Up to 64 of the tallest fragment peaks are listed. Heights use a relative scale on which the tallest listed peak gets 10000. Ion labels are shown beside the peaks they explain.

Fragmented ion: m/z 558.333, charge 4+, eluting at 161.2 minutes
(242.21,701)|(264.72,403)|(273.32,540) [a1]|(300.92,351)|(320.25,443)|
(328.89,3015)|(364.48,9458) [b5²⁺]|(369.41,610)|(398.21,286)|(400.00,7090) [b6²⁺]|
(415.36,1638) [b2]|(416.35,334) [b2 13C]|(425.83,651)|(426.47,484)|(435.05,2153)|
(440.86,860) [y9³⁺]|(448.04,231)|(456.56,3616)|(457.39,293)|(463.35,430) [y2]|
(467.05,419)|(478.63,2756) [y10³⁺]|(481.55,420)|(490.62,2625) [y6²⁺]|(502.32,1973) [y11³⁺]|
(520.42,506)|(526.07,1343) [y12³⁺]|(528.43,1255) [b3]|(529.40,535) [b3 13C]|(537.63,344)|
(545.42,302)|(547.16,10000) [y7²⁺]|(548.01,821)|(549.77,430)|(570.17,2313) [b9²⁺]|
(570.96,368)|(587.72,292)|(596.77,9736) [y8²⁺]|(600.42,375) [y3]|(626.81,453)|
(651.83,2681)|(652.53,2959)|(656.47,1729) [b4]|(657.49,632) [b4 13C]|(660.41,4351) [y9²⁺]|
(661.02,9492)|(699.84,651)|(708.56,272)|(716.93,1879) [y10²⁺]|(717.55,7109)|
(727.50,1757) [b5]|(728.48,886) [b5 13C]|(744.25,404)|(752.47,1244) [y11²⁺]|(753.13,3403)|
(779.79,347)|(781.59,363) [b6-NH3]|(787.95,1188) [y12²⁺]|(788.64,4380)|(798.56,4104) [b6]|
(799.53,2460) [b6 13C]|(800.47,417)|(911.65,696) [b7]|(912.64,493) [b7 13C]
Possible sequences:
1) (tmt)-ANLQAALQVLELHHSK(tmt) [near certain, 99%]
Molecular formula: C94[13C]8H170N26[15N]2O27
Cleavages seen: 11 of 15
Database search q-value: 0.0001
Order not fixed by the main ion series: A1-N2, E11-H13, S15-K16

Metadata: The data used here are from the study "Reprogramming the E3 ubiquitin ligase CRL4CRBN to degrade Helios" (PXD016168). The sample comes from Homo sapiens. The sample: run type: fraction series; strain: Jurkat; material: cells; health: T-cell acute lymphoblastic leukemia cell line; time: 4 hours; tmt channels: vehicle (DMSO) x3, ALV1 1 µM, ALV2 1 µM; fraction: 19. Proteins were proteolysed with trypsin. Mass spectrometer: Orbitrap Fusion Lumos. Fragmentation method: CID. Fragment tolerance: 0.5 m/z.